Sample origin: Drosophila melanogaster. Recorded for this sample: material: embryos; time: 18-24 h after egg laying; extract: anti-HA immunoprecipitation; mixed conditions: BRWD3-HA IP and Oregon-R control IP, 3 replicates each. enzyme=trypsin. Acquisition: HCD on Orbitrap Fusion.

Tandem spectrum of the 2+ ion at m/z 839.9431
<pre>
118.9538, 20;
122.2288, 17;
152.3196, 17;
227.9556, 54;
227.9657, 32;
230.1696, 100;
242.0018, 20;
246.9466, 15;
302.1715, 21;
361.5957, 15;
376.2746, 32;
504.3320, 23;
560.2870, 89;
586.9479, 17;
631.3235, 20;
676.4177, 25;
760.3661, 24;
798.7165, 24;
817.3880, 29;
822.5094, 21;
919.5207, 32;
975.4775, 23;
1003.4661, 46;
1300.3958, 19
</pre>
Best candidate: (+229.16)-SQDAEGWTAQK(+229.16)
ID confidence: 0.99
Calculated mass: 1677.8728 Da | Matched intensity: 60% | Bonds covered: 7 of 10 | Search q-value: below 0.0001 | Protein: Protein argonaute-2 (AGO2, Q9VUQ5) | Organism: Drosophila melanogaster
Explained peaks: whole tag (230.1696), y1 (376.2746), y2 (504.3320), b3 (560.2870), b4 (631.3235), y4 (676.4177), b5 (760.3661), b6 (817.3880), y6 (919.5207), a7 (975.4775), b7 (1003.4661)